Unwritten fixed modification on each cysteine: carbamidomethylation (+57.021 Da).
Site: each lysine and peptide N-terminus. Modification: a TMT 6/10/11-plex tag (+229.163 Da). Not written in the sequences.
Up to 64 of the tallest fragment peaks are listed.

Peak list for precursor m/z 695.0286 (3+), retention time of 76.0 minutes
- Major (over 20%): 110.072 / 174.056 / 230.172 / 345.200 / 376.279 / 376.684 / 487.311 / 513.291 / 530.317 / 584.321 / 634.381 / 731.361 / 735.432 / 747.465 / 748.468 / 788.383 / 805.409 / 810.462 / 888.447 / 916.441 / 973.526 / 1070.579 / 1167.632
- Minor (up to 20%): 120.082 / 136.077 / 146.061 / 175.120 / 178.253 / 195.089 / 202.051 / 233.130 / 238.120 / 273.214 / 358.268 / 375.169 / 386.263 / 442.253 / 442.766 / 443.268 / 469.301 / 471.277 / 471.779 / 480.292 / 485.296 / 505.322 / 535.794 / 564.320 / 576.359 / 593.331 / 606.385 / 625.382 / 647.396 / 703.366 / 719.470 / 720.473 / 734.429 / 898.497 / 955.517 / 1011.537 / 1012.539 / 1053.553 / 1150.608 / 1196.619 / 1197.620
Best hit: DPAW(+31.99)GQPPYNAHTVLR, probability 0.90
Monoisotopic mass: 2082.0486 Da; Intensity explained: 51%; Bond coverage: 11 of 15; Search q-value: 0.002; Protein match: Electron-transferring-flavoprotein dehydrogenase (Dhaf_2774, B8FX79); Protein positions: 90-105; Protein's organism: Desulfitobacterium hafniense; Measured neutral mass: 2082.064 Da; Stretches of unproven order: N10-A11, H12-L15
Peak labels: immonium H = 110.072, immonium Y = 136.077, y1 = 175.120, cleaved tag = 230.172, b1 = 345.200, int PYN = 375.169, b2 = 442.253, a3 = 485.296, b3 = 513.291, y9^2 = 535.794, y10^2 = 584.321, y5 = 625.382, a4 = 703.366, b4 = 731.361, b5 = 788.383, y7 = 810.462, a6 = 888.447, b6 = 916.441, y8-18 = 955.517, y8 = 973.526, y9-17 = 1053.553, y9 = 1070.579, y10-17 = 1150.608, y10 = 1167.632

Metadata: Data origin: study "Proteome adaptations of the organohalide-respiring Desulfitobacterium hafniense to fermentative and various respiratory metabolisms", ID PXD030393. Sample species: Desulfitobacterium hafniense DCB-2. Sample details: strain: DCB-2; material: cells; extract: OFF-Gel peptide fraction; fraction: 09. The sample was digested using trypsin. Acquisition: HCD on Orbitrap Fusion Lumos.